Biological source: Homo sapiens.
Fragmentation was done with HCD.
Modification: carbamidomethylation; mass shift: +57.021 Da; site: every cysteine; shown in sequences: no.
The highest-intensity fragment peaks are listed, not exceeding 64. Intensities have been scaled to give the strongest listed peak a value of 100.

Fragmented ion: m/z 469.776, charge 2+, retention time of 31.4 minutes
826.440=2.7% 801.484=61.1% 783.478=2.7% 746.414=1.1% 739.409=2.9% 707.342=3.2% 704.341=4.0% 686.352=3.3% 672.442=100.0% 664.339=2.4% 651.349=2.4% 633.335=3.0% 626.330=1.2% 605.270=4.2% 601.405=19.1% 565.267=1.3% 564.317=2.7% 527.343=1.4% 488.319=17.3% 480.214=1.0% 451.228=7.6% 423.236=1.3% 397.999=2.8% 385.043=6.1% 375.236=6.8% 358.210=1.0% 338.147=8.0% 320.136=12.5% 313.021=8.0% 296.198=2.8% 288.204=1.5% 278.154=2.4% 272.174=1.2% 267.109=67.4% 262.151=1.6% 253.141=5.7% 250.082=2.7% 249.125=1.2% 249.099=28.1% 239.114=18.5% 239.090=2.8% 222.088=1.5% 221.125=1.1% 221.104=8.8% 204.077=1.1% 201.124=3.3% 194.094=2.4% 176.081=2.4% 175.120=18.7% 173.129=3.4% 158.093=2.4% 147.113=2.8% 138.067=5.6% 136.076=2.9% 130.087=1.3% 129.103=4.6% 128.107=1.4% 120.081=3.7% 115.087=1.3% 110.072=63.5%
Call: HEAILSIR [confident]
Modified residues: none | Chemical formula: C41H71N13O12 | Calculated monoisotopic mass: 937.5345 Da
Marked peaks: 110.072 (Imm-H), 158.093 (y1-NH3), 173.129 (int LS-CO), 175.120 (y1), 201.124 (int LS), 239.114 (a2), 249.099 (b2-H2O), 267.109 (b2), 288.204 (y2), 320.136 (b3-H2O), 338.147 (b3), 358.210 (y3-NH3), 375.236 (y3), 423.236 (a4), 451.228 (b4), 488.319 (y4), 564.317 (b5), 601.405 (y5), 633.335 (b6-H2O), 651.349 (b6), 672.442 (y6), 746.414 (b7-H2O), 783.478 (y7-H2O), 801.484 (y7)